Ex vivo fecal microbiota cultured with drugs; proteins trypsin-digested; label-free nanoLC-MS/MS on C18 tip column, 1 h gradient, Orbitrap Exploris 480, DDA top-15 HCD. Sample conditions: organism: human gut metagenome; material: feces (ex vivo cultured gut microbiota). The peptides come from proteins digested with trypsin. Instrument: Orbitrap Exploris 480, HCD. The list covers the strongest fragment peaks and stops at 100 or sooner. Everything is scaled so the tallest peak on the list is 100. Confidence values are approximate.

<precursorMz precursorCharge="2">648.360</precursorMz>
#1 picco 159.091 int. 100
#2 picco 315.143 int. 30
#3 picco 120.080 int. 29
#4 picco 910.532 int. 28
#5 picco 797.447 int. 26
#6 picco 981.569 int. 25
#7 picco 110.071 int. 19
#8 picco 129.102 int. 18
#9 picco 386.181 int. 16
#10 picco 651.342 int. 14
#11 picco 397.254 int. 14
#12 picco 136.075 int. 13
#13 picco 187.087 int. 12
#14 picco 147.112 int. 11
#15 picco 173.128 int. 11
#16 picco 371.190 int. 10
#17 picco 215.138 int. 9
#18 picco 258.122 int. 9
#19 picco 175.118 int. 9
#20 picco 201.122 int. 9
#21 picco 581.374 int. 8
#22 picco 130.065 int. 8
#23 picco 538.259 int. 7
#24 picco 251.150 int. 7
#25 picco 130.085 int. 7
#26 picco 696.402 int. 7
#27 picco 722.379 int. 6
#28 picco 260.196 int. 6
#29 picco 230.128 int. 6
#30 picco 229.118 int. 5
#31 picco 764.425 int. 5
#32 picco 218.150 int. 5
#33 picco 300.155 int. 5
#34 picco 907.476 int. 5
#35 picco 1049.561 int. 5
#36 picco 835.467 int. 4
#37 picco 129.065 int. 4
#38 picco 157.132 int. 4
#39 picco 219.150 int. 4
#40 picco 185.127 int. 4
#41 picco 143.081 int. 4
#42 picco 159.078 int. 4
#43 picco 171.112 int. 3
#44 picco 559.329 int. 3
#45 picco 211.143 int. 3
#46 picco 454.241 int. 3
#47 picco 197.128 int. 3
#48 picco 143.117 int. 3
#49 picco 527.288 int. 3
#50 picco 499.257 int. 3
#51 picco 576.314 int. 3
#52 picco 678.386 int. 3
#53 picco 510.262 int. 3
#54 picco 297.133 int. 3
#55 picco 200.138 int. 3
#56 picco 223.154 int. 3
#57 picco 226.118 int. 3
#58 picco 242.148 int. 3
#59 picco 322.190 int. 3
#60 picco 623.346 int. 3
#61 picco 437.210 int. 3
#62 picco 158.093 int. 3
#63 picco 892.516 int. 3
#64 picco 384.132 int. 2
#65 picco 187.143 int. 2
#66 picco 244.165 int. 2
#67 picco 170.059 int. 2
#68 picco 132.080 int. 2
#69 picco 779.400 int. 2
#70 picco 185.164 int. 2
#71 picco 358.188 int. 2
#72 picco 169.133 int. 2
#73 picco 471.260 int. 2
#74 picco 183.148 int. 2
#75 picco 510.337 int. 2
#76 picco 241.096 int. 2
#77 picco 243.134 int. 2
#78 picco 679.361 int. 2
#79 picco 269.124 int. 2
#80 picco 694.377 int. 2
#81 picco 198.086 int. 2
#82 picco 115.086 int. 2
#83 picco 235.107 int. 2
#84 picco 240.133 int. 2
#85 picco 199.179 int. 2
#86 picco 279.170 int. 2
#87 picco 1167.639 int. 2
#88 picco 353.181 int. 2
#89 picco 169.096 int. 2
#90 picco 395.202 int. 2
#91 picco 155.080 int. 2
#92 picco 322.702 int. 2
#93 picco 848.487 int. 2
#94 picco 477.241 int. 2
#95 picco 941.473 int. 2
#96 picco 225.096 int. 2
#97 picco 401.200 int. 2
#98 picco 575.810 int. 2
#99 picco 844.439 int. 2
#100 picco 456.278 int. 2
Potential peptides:
  GAWALTDALHIK	80%
  GAWALTDALHLK	15%
Observed mass: 1294.705 Da
Annotation, taking the likeliest candidate:
* 147.112 = y1
* 260.196 = y2
* 397.254 = y3
* 510.337 = y4
* 581.374 = y5
* 696.402 = y6
* 797.447 = y7
* 910.532 = y8
* 981.569 = y9
* 1167.639 = y10
* 129.065 = b2
* 315.143 = b3
* 386.181 = b4
* 129.102 = y1-H2O
* 130.085 = y1-NH3
* 678.386 = y6-H2O
* 892.516 = y8-H2O
* 575.810 = y10-NH3 2+
* 297.133 = b3-H2O
* 358.188 = a4
* 157.132 = int. AL-CO
* 185.127 = int. AL
* 187.143 = int. LT-CO
* 197.128 = int. LT-H2O
* 215.138 = int. LT
* 223.154 = int. LH-CO
* 230.128 = int. AW-CO
* 251.150 = int. LH
* 258.122 = int. AW
* 300.155 = int. DAL
* 401.200 = int. ALTD
* 437.210 = int. DALH
* 110.071 = immonium H
* 159.091 = immonium W